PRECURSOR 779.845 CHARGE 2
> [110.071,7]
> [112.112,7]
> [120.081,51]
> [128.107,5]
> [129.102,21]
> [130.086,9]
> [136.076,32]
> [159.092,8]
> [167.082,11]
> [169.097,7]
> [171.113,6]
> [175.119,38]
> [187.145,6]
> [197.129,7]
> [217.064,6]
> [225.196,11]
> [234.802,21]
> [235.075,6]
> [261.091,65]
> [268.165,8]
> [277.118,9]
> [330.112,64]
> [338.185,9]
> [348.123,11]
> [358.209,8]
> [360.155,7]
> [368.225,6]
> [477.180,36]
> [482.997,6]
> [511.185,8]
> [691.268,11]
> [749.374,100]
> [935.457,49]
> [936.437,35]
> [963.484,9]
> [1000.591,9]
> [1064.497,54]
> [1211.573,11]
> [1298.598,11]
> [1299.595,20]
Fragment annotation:
175.12: y1
338.19: y2
749.37: y5
935.46: y6
1064.50: y7
1211.57: y8
1298.60: y9
261.09: b2
348.12: b3
330.11: b3-18
477.18: b4-18
217.06: M[Oxidation]S-18 internal
235.08: M[Oxidation]S internal
277.12: FE internal
511.19: M[Oxidation]SFE internal
120.08: imm F
136.08: imm Y
159.09: imm W
Suggested sequence: [Acetyl]-AM[Oxidation]SFEWPWQYR (prob. 99%)
Modifications: acetylation on the N-terminus and oxidation on M2
Calculated monoisotopic mass: 1557.6711 Da
Intensity explained: 70%
Bond coverage: 7 of 10
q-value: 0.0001
Observed mass: 1557.675 Da
Residues whose order the peaks leave open: A1-M2, P7-Q9

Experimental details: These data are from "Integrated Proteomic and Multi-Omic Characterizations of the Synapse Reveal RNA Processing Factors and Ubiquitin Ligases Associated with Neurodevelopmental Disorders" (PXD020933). Species listed for the study: Homo sapiens and Mus musculus. The study maps the composition of the excitatory synapse by proteomics of postsynaptic density (PSD) preparations from human iPSC-derived induced neurons and third-trimester fetal human cortex. It also maps the interactors of the neurodevelopmental disorder proteins CUL3 and DDX3X by immunoprecipitation from adult mouse cortex, with IgG as control. Sample conditions: strain: hiPSC-derived induced neurons; material: induced neurons; time: 3 weeks; extract: postsynaptic density fraction. Cleavage enzyme: trypsin. MS2 spectra: HCD, acquired on Q Exactive.